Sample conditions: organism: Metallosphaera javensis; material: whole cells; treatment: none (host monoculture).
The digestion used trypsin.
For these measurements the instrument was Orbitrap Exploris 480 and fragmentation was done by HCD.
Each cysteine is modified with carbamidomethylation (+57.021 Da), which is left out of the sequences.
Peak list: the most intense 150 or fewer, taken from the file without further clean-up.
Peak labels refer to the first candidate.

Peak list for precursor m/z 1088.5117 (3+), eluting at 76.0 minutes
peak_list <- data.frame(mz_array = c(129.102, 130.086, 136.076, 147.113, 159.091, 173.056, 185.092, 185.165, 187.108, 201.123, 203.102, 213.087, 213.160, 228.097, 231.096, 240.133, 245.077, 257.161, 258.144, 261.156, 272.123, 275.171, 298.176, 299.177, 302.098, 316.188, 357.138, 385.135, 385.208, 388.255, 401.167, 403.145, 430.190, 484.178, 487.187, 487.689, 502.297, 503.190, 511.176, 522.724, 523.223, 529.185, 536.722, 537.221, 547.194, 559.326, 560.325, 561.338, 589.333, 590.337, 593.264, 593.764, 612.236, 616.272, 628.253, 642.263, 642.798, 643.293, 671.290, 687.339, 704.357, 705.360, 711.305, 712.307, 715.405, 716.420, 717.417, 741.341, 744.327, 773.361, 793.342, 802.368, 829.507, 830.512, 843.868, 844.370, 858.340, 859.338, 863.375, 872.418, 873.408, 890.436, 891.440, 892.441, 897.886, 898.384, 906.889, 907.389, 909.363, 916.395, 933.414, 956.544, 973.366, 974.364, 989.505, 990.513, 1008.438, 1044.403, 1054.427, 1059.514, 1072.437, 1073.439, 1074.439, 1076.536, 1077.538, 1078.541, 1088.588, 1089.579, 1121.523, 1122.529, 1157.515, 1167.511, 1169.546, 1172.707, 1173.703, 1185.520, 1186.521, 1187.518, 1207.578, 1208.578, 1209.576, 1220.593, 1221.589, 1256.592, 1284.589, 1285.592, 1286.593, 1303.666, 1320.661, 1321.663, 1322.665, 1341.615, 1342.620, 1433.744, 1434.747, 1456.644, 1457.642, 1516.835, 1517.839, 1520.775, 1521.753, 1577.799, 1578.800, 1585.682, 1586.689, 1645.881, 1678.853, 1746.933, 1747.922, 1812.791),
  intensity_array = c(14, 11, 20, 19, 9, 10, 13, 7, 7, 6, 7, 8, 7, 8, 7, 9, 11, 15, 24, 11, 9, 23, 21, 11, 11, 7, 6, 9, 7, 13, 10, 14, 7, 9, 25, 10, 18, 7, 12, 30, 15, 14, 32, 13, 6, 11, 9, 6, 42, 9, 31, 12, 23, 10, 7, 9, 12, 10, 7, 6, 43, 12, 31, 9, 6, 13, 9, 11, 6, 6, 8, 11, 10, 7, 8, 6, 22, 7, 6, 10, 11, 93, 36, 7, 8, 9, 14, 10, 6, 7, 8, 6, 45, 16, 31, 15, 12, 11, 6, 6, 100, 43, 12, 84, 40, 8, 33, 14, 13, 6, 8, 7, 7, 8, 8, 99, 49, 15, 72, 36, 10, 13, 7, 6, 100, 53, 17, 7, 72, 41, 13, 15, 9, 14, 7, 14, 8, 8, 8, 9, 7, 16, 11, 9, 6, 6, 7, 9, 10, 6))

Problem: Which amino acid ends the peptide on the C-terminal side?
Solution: Lysine [K].

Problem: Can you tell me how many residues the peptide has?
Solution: 30 residues.

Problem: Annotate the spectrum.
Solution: 147.11: y(1), 275.17: y(2), 388.26: y(3), 502.30: y(4), 589.33: y(5), 704.36: y(6), 890.44: y(7), 989.51: y(8), 1076.54: y(9), 1207.58: y(10), 1320.66: y(11), 1433.74: y(12), 1520.78: y(13), 1577.80: y(14), 1678.85: y(15), 173.06: b(2), 484.18: b(5), 612.24: b(6), 711.31: b(7), 858.34: b(8), 973.37: b(9), 487.19: b(9) 2+, 1072.44: b(10), 536.72: b(10) 2+, 1185.52: b(11), 593.26: b(11) 2+, 1284.59: b(12), 642.80: b(12) 2+, 1341.62: b(13), 1456.64: b(14), 1585.68: b(15), 793.34: b(15) 2+, 843.87: b(16) 2+, 129.10: y(1)-H2O, 130.09: y(1)-NH3, 257.16: y(2)-H2O, 258.14: y(2)-NH3, 872.42: y(7)-H2O, 873.41: y(7)-NH3, 1059.51: y(9)-NH3, 1008.44: b(10)-CH4SO, 1054.43: b(10)-H2O, 1121.52: b(11)-CH4SO, 1167.51: b(11)-H2O, 1220.59: b(12)-CH4SO, 863.38: b(17)-H2O 2+, 906.89: b(18)-H2O 2+, 1256.59: a(12), 185.17: int(VL-CO), 187.11: int(SV), 201.12: int(SI), 203.10: int(ET-CO), 213.09: int(ET-H2O), 213.16: int(VL), 231.10: int(ET), 245.08: int(DE), 272.12: int(VGD), 302.10: int(GDE), 385.21: int(LVGD), 401.17: int(VGDE), 403.15: int(GDET), 430.19: int(DSNI), 503.19: int(WDSN), 159.09: immonium W, 487.69: b(9) 2+ isotope, 537.22: b(10) 2+ isotope, 590.34: y(5) isotope, 593.76: b(11) 2+ isotope, 705.36: y(6) isotope, 712.31: b(7) isotope, 844.37: b(16) 2+ isotope, 859.34: b(8) isotope, 891.44: y(7) isotope, 892.44: y(7) 2nd isotope, 907.39: b(18)-H2O 2+ isotope, 974.36: b(9) isotope, 990.51: y(8) isotope, 1073.44: b(10) isotope, 1074.44: b(10) 2nd isotope, 1077.54: y(9) isotope, 1078.54: y(9) 2nd isotope, 1122.53: b(11)-CH4SO isotope, 1186.52: b(11) isotope, 1187.52: b(11) 2nd isotope, 1208.58: y(10) isotope, 1209.58: y(10) 2nd isotope, 1221.59: b(12)-CH4SO isotope, 1285.59: b(12) isotope, 1286.59: b(12) 2nd isotope, 1321.66: y(11) isotope, 1322.67: y(11) 2nd isotope, 1342.62: b(13) isotope, 1434.75: y(12) isotope, 1457.64: b(14) isotope, 1578.80: y(14) isotope, 1586.69: b(15) isotope

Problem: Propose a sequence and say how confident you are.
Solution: DGSSHQVM[Oxidation]DVLVGDETGSILMSVWDSNIQK
Estimated confidence: firm

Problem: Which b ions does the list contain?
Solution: b2, b5, b6, b7, b8, b9, b10, b11, b12, b13, b14, b15 and b16.

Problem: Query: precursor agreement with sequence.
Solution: That is an error of +0.3 ppm, since the calculated m/z is 1088.5113.